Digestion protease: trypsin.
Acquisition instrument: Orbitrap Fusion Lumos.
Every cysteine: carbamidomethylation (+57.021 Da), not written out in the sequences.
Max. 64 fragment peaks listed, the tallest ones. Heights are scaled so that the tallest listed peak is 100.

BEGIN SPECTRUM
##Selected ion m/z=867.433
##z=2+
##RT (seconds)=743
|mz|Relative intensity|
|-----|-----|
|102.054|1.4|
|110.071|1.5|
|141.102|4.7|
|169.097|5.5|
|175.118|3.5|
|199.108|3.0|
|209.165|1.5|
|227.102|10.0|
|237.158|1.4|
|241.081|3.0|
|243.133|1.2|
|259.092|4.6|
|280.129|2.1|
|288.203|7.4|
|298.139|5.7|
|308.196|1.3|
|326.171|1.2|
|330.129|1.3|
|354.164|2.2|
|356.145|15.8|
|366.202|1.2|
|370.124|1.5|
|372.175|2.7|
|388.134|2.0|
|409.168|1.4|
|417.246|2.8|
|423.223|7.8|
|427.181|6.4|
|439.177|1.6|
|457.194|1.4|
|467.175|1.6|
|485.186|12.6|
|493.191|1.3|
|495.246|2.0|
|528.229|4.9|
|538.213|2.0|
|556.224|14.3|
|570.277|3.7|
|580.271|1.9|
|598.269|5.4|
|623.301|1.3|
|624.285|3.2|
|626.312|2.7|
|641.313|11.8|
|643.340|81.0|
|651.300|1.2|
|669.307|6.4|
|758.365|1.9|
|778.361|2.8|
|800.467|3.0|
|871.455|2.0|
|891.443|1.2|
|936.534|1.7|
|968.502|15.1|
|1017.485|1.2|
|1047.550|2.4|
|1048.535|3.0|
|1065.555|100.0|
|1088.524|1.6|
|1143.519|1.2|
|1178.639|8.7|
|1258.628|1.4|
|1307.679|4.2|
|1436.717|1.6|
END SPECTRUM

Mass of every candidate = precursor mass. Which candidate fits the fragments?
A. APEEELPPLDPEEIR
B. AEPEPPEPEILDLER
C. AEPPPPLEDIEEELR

A; APEEELPPLDPEEIR. Tally of matched b and y ions: 16 for A, 6 for B and 5 for C.

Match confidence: 99%
Assignments: 102.054 -> imm(E), 141.102 -> a2, 169.097 -> b2, 175.118 -> y1, 199.108 -> internal PE-CO, 227.102 -> internal PE, 241.081 -> internal EE-H2O, 243.133 -> internal EL, 259.092 -> internal EE, 280.129 -> b3-H2O, 288.203 -> y2, 298.139 -> b3, 308.196 -> internal LPP, 326.171 -> internal PLD, 354.164 -> internal EEL-H2O, 356.145 -> internal PEE, 370.124 -> internal EEE-H2O, 372.175 -> internal EEL, 388.134 -> internal EEE, 409.168 -> b4-H2O, 417.246 -> y3, 423.223 -> internal PPLD, 427.181 -> b4, 485.186 -> internal PEEE, 528.229 -> a5, 538.213 -> b5-H2O, 556.224 -> b5, 598.269 -> internal PEEEL, 626.312 -> y5-NH3, 641.313 -> a6, 643.340 -> y5, 651.300 -> b6-H2O, 669.307 -> b6, 758.365 -> y6, 871.455 -> y7, 968.502 -> y8, 1047.550 -> y9-H2O, 1048.535 -> y9-NH3, 1065.555 -> y9, 1178.639 -> y10, 1307.679 -> y11, 1436.717 -> y12